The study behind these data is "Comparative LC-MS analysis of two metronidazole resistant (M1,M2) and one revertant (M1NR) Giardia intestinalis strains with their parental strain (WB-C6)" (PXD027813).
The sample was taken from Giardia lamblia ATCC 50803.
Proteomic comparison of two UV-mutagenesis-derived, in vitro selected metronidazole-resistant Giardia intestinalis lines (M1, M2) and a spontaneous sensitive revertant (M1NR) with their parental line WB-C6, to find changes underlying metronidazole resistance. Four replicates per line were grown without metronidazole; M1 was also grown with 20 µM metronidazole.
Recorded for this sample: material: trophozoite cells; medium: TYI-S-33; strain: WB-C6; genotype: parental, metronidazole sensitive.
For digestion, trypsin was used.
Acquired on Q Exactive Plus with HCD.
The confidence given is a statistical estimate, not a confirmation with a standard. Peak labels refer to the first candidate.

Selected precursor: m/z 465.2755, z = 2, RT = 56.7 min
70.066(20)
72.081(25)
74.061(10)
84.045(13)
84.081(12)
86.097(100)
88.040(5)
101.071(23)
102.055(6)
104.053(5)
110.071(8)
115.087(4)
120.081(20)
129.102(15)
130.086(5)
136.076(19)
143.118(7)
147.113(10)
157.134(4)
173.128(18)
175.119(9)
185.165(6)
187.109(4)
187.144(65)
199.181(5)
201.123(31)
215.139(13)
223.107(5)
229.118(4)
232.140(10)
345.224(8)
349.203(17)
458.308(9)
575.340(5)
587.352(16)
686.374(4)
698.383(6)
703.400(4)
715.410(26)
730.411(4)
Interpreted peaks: 74.061 a1, 84.045 immonium E-18, 86.097 immonium L/I, 101.071 immonium Q, 102.055 immonium E, 175.119 y1, 187.144 a2, 215.139 b2, 232.140 y2, 345.224 y3, 349.203 y6-18^2+, 458.308 y4, 587.352 y5, 698.383 y6-17, 715.410 y6
Match: TLQELIGR (near certain, 99%)
Monoisotopic mass: 928.5342 Da
Precursor mass error: +2.4 ppm
Bonds covered: 6 of 7
Protein: Uncharacterized protein (GL50803_0011640, A8BXJ0)
Stretches of unproven order: T1-L2